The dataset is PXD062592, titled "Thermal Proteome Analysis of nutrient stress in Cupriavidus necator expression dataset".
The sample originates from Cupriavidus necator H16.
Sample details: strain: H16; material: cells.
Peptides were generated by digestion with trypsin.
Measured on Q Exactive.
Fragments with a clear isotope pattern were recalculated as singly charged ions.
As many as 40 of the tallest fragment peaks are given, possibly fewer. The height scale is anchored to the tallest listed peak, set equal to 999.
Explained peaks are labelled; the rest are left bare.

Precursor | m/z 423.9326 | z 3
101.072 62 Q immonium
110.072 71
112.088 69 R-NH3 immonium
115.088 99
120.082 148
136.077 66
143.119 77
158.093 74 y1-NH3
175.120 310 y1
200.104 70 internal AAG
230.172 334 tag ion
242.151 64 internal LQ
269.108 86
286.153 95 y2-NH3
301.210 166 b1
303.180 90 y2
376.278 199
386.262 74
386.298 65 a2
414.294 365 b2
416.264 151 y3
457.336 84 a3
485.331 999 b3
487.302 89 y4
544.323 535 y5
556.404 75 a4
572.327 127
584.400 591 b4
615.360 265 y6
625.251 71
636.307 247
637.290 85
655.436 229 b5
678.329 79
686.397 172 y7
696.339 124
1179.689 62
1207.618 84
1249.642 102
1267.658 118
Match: (tmt)-ALAVAAGALQR
Reliability: secure
Modified residues: a TMT 6/10/11-plex tag on the N-terminus; Monoisotopic mass: 1268.7768 Da; Mass error: -0.6 ppm; Backbone bonds with an ion: 10 of 10; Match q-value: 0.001; Source protein: GTP cyclohydrolase (H16_B1597, Q0K0U2); Residues the ladder does not order: none